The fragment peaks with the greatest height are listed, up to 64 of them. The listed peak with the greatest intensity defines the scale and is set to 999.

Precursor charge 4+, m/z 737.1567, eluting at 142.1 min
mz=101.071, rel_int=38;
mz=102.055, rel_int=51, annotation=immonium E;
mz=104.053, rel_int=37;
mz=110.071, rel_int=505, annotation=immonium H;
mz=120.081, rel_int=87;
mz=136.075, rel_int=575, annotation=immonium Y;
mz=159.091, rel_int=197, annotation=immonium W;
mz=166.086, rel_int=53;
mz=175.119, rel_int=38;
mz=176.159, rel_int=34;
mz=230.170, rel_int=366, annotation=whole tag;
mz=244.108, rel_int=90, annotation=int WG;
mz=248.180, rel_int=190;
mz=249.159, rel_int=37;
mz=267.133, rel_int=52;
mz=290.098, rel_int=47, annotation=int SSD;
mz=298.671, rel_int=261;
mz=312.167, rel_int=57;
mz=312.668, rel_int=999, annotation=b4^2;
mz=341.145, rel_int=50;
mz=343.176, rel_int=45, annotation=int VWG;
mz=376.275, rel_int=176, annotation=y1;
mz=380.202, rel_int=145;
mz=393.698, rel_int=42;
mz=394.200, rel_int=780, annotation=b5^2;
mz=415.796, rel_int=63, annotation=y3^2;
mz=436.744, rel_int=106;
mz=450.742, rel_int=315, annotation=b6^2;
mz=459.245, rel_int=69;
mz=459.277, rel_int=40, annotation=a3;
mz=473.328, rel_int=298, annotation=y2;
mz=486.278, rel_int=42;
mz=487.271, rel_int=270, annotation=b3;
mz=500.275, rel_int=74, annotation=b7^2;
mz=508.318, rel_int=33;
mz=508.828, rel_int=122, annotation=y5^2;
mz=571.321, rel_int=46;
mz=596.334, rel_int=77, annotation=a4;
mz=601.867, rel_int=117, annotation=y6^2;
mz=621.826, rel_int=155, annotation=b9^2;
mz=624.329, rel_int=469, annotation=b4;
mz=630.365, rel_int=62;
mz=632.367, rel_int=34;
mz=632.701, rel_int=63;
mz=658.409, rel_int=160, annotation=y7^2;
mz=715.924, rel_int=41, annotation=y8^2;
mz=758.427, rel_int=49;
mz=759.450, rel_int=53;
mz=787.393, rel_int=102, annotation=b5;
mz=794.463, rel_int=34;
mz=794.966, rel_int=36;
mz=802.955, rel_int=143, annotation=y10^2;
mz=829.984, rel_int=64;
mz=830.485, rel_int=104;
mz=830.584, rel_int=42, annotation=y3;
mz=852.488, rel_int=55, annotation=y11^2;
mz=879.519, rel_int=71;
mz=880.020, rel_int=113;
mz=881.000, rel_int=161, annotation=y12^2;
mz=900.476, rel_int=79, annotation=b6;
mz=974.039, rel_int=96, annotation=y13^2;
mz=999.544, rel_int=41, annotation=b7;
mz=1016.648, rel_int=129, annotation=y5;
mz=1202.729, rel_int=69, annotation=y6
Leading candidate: [+229.1629]-EGAHYLVWGVSSDLWGEK[+229.1629]PK[+229.1629]
Posterior probability: 0.99
Calculated monoisotopic mass: 2944.6056 Da | Precursor error: -2.7 ppm | Cleavages seen: 15 of 19 | Species: Bos taurus | Order not shown by the fragments: E1-A3, G16-E17

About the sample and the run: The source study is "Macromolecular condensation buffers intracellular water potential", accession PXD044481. The sample material stems from Mus musculus. Enzyme: trypsin. The fragmentation method was HCD, and the measurements were made on Q Exactive.